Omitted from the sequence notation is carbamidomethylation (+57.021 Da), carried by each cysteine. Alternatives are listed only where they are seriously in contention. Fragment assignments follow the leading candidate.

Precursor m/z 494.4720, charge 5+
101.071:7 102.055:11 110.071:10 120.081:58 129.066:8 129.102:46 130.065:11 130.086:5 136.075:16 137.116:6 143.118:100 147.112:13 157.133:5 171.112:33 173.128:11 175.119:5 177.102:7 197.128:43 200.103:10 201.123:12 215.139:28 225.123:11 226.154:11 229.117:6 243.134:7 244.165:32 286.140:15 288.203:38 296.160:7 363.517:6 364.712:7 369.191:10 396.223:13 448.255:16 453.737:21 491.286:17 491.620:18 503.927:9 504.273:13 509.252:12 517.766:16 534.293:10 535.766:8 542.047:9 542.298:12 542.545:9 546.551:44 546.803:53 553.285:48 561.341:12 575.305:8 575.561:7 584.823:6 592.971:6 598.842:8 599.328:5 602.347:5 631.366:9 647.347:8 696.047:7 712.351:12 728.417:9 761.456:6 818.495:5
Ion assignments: 147.112 (y1) | 244.165 (y2) | 448.255 (y4) | 561.341 (y5) | 761.456 (y7) | 542.298 (y10++) | 598.842 (y11++) | 491.286 (y13+++) | 696.047 (y18+++) | 171.112 (b2) | 286.140 (b3) | 129.102 (y1-H2O) | 130.086 (y1-NH3) | 226.154 (y2-H2O) | 143.118 (a2) | 712.351 (int PKELED) | 101.071 (imm(Q)) | 102.055 (imm(E)) | 110.071 (imm(H)) | 120.081 (imm(F)) | 491.620 (y13+++ iso1)
Interpretation: GIDPKELEDFKLQHGSILGFPK
Probability: 0.99
Molecular formula: C114H178N28O33
Intensity explained: 43%

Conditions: Source organism: Homo sapiens. The sample: material: prostate tissue (FFPE radical prostatectomy); extract: whole cell protein extract, SAX fractionated; method: Super-SILAC spike-in reference, Q Exactive. Which fragmentation method? HCD.